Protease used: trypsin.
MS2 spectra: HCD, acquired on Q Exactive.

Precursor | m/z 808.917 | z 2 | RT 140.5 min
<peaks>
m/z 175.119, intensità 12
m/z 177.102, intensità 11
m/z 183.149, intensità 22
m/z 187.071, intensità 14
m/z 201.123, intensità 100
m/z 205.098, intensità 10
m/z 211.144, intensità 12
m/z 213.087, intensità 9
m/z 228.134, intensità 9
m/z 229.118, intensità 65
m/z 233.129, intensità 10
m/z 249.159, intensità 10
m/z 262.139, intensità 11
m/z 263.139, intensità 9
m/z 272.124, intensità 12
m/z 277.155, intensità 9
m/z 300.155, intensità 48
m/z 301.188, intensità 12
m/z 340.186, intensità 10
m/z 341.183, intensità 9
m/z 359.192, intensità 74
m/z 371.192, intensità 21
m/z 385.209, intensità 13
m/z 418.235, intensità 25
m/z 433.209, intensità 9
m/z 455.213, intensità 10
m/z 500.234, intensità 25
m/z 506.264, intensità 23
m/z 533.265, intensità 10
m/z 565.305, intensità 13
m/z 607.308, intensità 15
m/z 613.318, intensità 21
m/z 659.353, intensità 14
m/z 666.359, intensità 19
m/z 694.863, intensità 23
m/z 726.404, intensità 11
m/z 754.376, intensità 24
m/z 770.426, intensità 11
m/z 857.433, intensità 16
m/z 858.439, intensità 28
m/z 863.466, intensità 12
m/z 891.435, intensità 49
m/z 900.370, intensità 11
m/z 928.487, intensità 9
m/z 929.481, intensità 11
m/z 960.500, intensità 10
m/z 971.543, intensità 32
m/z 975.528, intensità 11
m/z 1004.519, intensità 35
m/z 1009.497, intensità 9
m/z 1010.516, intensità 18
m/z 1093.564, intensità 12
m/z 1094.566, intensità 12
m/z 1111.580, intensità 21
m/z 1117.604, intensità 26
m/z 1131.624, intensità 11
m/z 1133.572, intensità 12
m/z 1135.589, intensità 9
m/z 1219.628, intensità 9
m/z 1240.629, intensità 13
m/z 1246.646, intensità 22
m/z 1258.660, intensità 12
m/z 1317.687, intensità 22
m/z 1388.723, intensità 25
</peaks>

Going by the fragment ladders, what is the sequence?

The precursor at m/z 808.917, charge 2+, has a neutral mass of 1615.819 Da.

y series, read from the C-terminus, starting from water plus a proton (19.018):
y2 262.139: +243.121 = tentatively D + K, or R + S, order unknown
y3 359.192: +97.053 = P
y4 506.264: +147.072 = F
y5 607.308: +101.044 = T
y6 754.376: +147.068 = F
y7 891.435: +137.059 = H
y8 1004.519: +113.084 = L/I
y9 1117.604: +113.085 = L/I
y10 1246.646: +129.042 = E
y11 1317.687: +71.041 = A
y12 1388.723: +71.036 = A
Remaining mass between the last y ion and MH+: 228.10 = tentatively D + L/I, or E + V, or M + P, or N + N, order unknown

b series, N-terminal residue first, counted from a proton (1.007):
b2 229.118: +228.111 = tentatively D + L/I, or E + V, or M + P, order unknown
b3 300.155: +71.037 = A
b4 371.192: +71.037 = A
b5 500.234: +129.042 = E
b6 613.318: +113.084 = L/I
b7 726.404: +113.086 = L/I
b8 863.466: +137.062 = H
b10 1111.580: +248.114 = tentatively F + T, order unknown

Reading, N- to C-terminus: [gap 228.111]AAELLHFTFP[gap 243.121] (unresolved stretches are given as masses). Read L as L or I.

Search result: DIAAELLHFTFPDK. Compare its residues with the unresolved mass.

DI accounts for the 228.111 gap (calc. 228.111).
DK accounts for the 243.121 gap (calc. 243.122).
Whole peptide: calculated 1615.825 Da, measured 1615.819.

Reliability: 99%
Interpreted peaks: a2 (201.123), internal PD (213.087), b2 (229.118), y2 (262.139), internal AAE (272.124), b3 (300.155), y3-H2O (341.183), y3 (359.192), b4 (371.192), internal IAAE (385.209), b5 (500.234), y4 (506.264), y5 (607.308), b6 (613.318), y12 2+ (694.863), b7 (726.404), y6 (754.376), b8 (863.466), y7 (891.435), y8 (1004.519), b10-H2O (1093.564), b10-H2O 13C (1094.566), b10 (1111.580), y9 (1117.604), b11-H2O (1240.629), y10 (1246.646), y11 (1317.687), y12 (1388.723)